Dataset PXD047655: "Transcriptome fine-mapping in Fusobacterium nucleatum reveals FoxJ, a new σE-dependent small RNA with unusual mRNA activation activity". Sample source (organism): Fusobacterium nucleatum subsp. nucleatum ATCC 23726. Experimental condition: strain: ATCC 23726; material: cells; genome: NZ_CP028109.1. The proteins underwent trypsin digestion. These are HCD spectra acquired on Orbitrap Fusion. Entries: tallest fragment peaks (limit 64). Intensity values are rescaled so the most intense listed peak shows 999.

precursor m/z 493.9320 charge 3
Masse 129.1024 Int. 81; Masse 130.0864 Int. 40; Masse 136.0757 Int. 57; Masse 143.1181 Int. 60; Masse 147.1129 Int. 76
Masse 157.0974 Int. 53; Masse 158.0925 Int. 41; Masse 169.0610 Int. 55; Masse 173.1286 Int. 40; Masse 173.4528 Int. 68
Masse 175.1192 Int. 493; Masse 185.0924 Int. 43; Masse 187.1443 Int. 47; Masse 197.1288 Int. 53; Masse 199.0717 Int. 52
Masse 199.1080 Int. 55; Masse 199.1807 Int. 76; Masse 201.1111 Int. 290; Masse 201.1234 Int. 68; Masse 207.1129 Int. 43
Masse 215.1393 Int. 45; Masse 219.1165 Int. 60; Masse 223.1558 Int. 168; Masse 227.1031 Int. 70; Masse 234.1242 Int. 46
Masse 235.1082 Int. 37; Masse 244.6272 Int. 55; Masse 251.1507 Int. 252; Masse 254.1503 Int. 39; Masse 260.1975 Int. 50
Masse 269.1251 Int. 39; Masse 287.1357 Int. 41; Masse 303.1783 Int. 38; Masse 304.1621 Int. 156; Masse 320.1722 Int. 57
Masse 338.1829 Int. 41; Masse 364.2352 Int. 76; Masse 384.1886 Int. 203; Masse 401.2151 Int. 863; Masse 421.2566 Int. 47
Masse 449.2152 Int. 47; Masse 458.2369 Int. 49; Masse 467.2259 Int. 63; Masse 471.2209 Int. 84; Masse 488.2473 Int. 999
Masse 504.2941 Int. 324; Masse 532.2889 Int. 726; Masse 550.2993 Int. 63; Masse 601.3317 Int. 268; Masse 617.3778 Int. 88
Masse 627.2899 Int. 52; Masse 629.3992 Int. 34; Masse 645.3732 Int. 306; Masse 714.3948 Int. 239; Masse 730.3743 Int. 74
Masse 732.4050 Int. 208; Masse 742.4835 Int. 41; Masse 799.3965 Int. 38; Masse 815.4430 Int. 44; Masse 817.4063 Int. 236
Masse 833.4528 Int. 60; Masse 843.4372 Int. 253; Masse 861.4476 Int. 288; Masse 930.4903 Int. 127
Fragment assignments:
175.1192: y1+ +R
304.1621: y2+ +E
401.2151: y3+ +P
201.1111: y3++
488.2473: y4+ +S
244.6272: y4++
601.3317: y5+ +I
730.3743: y6+ +E
817.4063: y7+ +S
930.4903: y8+ +I
550.2993: b5+
158.0925: y1-NH3+
287.1357: y2-NH3+
384.1886: y3-NH3+
471.2209: y4-NH3+
799.3965: y7-H2O+
169.0610: b2-H2O+
532.2889: b5-H2O+
645.3732: b6-H2O+
732.4050: b7-H2O+
861.4476: b8-H2O+
157.0974: SP-CO internal
173.1286: IS-CO internal
185.0924: SP internal
199.1080: PE-CO internal
201.1234: IS internal
223.1558: LH-CO internal
227.1031: PE internal
251.1507: LH internal
320.1722: HIS-H2O internal
338.1829: HIS internal
364.2352: LLH internal
421.2566: GLLH internal
467.2259: HISE internal
Top candidate: EGLLHISEISPER
Posterior probability: 99%
Elemental formula: C64H106N18O22
Monoisotopic mass: 1478.7729 Da
Share of listed intensity explained: 75%
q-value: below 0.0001
Protein: Polyribonucleotide nucleotidyltransferase (pnp, Q8RIA1)
Protein positions: 658-670
Species: Fusobacterium nucleatum
Precursor neutral mass: 1478.774 Da
Residues the ladder does not order: E1-H5